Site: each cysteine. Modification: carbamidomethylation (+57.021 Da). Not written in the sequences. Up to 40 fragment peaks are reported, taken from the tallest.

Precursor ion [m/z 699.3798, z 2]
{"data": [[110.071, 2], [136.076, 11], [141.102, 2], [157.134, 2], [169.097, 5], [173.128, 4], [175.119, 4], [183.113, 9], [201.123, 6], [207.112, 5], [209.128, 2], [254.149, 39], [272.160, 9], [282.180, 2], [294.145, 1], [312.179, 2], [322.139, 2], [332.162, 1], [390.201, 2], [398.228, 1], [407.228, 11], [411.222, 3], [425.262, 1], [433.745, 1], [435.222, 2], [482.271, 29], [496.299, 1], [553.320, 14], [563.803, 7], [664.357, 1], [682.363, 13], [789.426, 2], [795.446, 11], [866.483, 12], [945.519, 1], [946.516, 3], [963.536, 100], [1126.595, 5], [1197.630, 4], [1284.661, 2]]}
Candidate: LSAYPALEGALHR [99%]
Formula: C63H100N18O18
Error: -0.9 ppm
Matched intensity: 96%
Cleavages seen: 12 of 12
Precursor neutral mass: 1396.745 Da
Ion assignments:
- 110.071: imm H
- 136.076: imm Y
- 141.102: internal PA-CO
- 169.097: internal PA
- 173.128: a2+
- 175.119: y1+
- 183.113: b2-H2O+
- 201.123: b2+
- 254.149: b3-H2O+
- 272.160: b3+
- 282.180: internal PAL
- 312.179: y2+
- 322.139: internal SAY
- 332.162: internal AYP
- 398.228: y7++
- 407.228: a4+
- 411.222: internal PALE
- 425.262: y3+
- 433.745: y8++
- 435.222: b4+
- 482.271: y9++
- 496.299: y4+
- 553.320: y5+
- 563.803: y10++
- 664.357: y6-H2O+
- 682.363: y6+
- 795.446: y7+
- 866.483: y8+
- 945.519: y9-H2O+
- 946.516: y9-NH3+
- 963.536: y9+
- 1126.595: y10+
- 1197.630: y11+
- 1284.661: y12+

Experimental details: Recorded for this sample: run type: standard. Fragmentation technique: HCD. The sample consists of synthetic peptides.